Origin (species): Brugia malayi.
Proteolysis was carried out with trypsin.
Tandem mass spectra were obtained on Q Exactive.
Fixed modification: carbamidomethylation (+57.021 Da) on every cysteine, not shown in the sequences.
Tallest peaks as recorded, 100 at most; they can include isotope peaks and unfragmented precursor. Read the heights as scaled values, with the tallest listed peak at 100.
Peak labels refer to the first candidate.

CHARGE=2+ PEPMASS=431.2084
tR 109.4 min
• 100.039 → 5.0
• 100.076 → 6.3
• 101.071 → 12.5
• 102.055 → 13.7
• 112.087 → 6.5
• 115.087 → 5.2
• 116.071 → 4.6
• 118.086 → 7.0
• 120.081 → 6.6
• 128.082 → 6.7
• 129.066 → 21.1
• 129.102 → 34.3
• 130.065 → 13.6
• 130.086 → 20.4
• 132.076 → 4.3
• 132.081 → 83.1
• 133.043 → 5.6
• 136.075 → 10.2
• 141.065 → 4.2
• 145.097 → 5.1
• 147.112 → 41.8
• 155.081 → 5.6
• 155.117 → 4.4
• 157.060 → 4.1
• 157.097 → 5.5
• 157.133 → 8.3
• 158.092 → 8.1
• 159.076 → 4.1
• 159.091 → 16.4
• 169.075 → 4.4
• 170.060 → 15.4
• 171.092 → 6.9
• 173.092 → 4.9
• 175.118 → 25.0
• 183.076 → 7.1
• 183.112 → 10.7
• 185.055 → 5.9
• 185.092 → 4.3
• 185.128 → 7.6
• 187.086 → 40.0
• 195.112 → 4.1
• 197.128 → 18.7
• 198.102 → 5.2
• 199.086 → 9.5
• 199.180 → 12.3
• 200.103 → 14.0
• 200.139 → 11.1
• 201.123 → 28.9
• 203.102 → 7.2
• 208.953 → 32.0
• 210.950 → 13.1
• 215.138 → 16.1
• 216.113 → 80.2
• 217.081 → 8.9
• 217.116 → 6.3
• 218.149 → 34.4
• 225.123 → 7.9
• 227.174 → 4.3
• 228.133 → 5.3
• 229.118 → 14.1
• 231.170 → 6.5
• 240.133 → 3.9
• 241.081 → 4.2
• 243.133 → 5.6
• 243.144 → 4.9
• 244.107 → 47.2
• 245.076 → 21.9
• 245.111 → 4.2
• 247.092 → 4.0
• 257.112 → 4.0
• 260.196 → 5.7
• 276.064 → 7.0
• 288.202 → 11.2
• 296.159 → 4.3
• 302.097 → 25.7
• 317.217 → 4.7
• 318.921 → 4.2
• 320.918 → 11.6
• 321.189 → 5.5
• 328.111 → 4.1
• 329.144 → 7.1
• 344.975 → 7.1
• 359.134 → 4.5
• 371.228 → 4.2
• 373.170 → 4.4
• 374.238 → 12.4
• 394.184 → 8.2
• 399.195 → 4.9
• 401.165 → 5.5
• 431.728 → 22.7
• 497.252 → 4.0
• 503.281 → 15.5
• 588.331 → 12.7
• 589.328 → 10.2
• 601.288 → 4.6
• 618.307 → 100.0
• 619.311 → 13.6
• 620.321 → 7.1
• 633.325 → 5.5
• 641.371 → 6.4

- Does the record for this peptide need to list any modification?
  No.

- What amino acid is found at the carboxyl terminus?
  Lysine, written K.

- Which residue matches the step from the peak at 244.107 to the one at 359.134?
  With a residue mass of 115.027, aspartate (D) matches the gap of 115.027.

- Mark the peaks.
  147.112,y1
218.149,y2
317.217,y3
374.238,y4
503.281,y5
618.307,y6
244.107,b2
359.134,b3
129.102,y1-H2O
130.086,y1-NH3
200.139,y2-H2O
201.123,y2-NH3
394.184,y7-NH3(2+)
216.113,a2
228.133,int. GVA
302.097,int. DEG
401.165,int. DEGV
102.055,Imm-E
159.091,Imm-W
217.116,a2 iso1
245.111,b2 iso1
619.311,y6 iso1

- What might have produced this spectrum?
  GWDEGVAK
ID confidence: 99%

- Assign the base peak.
  It is y6 at m/z 618.307: the last 6 residues (DEGVAK), charge 1+.

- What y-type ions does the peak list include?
  y1, y2, y3, y4, y5 and y6.

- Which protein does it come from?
  peptidylprolyl isomerase (Bm13740, A0A4E9FIY6), residues 81 to 88.